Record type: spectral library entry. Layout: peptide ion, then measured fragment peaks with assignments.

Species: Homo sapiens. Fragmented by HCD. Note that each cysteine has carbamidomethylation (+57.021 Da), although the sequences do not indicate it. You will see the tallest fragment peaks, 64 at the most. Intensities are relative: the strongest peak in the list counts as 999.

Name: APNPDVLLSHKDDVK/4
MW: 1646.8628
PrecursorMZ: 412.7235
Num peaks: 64
102.055 158
110.072 157 H immonium
120.081 419
129.102 380 y1-H2O
130.087 166 y1-NH3
136.076 373
137.104 66
137.116 96
141.066 149
141.102 101 a2
143.118 129
144.081 999
146.060 57
147.113 329 y1
152.071 213
155.128 108
159.077 121
159.092 113
164.047 53
169.097 51 b2
175.119 102
182.082 87
185.128 51
185.165 51
187.071 158
187.108 52
187.144 221
197.128 97
199.180 118
201.123 110
212.103 133
213.088 72
215.138 106
246.181 499 y2
272.171 121
274.119 88
283.139 75 b3
285.134 90
322.188 76
371.197 89 y6^2
384.202 63
390.174 78
414.714 236 y7^2
424.184 65 internal-PNPD
471.255 326 y8^2
495.217 225 b5
508.268 71
524.269 87
527.799 183 y9^2
537.245 84
551.281 84
577.330 56 y10^2
594.291 145 b6
604.331 52 y5
610.371 89
611.286 74
636.310 79
645.336 72
681.293 520
696.334 102
712.333 81
751.338 63
809.409 55
828.430 75 y7
How sure: almost certain, 99%